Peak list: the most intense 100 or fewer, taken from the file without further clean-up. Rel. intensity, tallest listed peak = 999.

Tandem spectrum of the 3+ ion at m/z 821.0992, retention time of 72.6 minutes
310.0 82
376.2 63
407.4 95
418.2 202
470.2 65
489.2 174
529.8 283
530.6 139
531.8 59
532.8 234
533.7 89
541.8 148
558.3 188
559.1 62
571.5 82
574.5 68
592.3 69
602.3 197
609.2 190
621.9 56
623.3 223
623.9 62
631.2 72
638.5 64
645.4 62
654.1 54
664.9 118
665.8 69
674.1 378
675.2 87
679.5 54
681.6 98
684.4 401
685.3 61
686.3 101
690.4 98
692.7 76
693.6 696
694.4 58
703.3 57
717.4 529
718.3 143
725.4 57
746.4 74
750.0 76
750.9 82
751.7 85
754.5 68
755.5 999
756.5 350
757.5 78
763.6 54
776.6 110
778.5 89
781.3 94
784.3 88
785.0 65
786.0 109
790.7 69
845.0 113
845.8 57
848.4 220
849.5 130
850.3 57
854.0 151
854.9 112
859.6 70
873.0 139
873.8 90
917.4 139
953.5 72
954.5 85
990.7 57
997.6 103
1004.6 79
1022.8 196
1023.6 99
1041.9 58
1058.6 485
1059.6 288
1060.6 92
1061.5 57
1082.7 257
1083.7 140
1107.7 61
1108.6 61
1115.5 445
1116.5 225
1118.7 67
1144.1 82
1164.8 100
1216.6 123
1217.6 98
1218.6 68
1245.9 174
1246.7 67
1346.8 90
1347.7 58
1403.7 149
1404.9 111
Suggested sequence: (tmt)-LEVIAPTEYTGPLMDLANER
Confidence in the match: very high
Mods: a TMT 6/10/11-plex tag on the N-terminus | Chemical formula: C106[13C]4H178N25[15N]O35S | Monoisotopic mass: 2460.2773 Da | Bond coverage: 15 of 19 | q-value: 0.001 | Measured neutral mass: 2460.276 Da | Stretches of unproven order: L1-V3, P6-T7, N18-E19
Marked peaks:
y3	418.2
y4	489.2
y9++	529.8
y10++	558.3
b3	571.5
y5	602.3
b10-H2O++	664.9
b10++	674.1
b4	684.4
b4 13C	685.3
y12++	690.4
b11-H2O++	693.6
y6	717.4
y6 13C	718.3
b12++	750.9
b5	755.5
b5 13C	756.5
y15-H2O++	845.0
y7	848.4
y7 13C	849.5
y15++	854.0
b14++	873.0
b7	953.5
b17++	1022.8
y9	1058.6
y9 13C	1059.6
b8	1082.7
b8 13C	1083.7
y10	1115.5
y10 13C	1116.5
b19++	1144.1
y11	1216.6
y11 13C	1217.6
b10	1346.8
b10 13C	1347.7
b11	1403.7
b11 13C	1404.9

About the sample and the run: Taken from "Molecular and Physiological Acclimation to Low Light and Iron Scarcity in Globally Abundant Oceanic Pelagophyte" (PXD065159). The sample was prepared from Pelagomonas calceolata. Sample details: strain: CCMP1756; material: cells; medium: Aquil synthetic seawater; mixed conditions: iron replete, deplete and resupply at high and low light, day and night, plus pooled reference; fraction: 10. The proteins were cleaved with trypsin. The fragmentation method was CID, and the measurements were made on LTQ Orbitrap Velos. Fragment m/z values are accurate only to about 0.5.